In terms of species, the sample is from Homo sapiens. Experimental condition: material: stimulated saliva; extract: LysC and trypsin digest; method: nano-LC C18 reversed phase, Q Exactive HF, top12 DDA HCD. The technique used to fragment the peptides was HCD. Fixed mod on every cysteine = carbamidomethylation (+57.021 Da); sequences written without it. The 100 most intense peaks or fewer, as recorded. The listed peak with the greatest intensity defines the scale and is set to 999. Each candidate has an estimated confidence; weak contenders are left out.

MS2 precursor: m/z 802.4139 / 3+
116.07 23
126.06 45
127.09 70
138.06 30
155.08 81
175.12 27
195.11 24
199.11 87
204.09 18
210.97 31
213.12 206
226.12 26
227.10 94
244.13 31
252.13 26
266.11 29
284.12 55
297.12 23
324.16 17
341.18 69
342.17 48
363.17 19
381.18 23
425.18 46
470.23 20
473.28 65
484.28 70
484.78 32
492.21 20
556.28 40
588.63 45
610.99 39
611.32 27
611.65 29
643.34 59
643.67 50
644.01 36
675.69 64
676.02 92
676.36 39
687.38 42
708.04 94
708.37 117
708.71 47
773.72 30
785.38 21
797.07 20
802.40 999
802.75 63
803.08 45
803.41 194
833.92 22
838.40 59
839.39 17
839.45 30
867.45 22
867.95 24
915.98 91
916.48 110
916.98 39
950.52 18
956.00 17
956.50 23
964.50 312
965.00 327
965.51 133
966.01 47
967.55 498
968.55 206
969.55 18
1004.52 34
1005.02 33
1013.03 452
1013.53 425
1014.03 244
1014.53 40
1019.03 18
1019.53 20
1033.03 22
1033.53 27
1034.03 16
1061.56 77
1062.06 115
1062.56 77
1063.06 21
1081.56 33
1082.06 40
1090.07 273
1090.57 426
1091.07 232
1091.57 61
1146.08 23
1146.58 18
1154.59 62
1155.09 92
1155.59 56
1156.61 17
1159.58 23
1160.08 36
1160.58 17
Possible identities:
#1 PQ[+0.9840]GPPPPPQGGRPHRPPQGQPPQ (secure, 99%)
PTMs: deamidation on Q2 | Molecular formula: C106H161N35O30 | Theoretical neutral mass: 2404.2149 Da | Error: +2.1 ppm | Organism: Homo sapiens | Precursor neutral mass: 2404.220 Da
Peak identities: y(2) (244.13), y(3) (341.18), y(9) (1004.52), y(16)^2 (867.45), y(17)^2 (915.98), y(18)^2 (964.50), y(19)^2 (1013.03), y(20)^2 (1061.56), y(20)^3 (708.04), y(21)^2 (1090.07), y(22)^2 (1154.59), b(2) (227.10), b(3) (284.12), b(4) (381.18), b(20)^2 (1033.03), b(21)^2 (1081.56), y(2)-H2O (226.12), y(3)-NH3 (324.16), y(18)-NH3^2 (956.00), y(22)-NH3^2 (1146.08), b(3)-H2O (266.11), b(4)-H2O (363.17), a(2) (199.11), GPP internal (252.13), y(20)^3 iso1 (708.37), y(20)^3 iso2 (708.71), y(16)^2 iso1 (867.95), y(17)^2 iso1 (916.48), y(17)^2 iso2 (916.98), y(18)-NH3^2 iso1 (956.50), y(18)^2 iso1 (965.00), y(18)^2 iso2 (965.51), y(18)^2 iso3 (966.01), y(19)^2 iso1 (1013.53), y(19)^2 iso2 (1014.03), y(19)^2 iso3 (1014.53), b(20)^2 iso1 (1033.53), b(20)^2 iso2 (1034.03), y(20)^2 iso1 (1062.06), y(20)^2 iso2 (1062.56), y(20)^2 iso3 (1063.06), b(21)^2 iso1 (1082.06), y(21)^2 iso1 (1090.57), y(21)^2 iso2 (1091.07), y(21)^2 iso3 (1091.57), y(22)-NH3^2 iso1 (1146.58), y(22)^2 iso1 (1155.09), y(22)^2 iso2 (1155.59)